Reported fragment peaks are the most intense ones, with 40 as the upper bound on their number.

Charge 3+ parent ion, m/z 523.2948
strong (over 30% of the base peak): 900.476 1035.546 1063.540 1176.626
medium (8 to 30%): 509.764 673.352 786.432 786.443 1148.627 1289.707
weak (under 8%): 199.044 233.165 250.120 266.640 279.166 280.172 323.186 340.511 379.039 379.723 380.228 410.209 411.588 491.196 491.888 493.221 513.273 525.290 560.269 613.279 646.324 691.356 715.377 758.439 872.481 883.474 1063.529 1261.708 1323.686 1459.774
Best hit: HREHLINYIIFL
Certainty: 0.99
Theoretical neutral mass: 1566.8671 Da
Mass error: -2.9 ppm
Matched intensity: 77%
Bonds covered: 7 of 11
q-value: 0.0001
Fragment matches:
ion	m/z
y2	279.166
b4	560.269
b5	673.352
a6	758.439
b6	786.432
a7	872.481
b7	900.476
a8	1035.546
b8	1063.540
a9	1148.627
b9	1176.626
a10	1261.708
b10	1289.707

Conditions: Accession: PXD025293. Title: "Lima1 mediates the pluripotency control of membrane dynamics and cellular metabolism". Taxonomy: Mus musculus. The sample: treatment: proximity-dependent biotinylation of Lima1 interactors; extract: anti-biotin antibody enrichment of biotinylated peptides. The proteins had been digested by trypsin. MS/MS acquired on timsTOF Pro. The software merged each recognised isotope cluster into one peak at charge 1.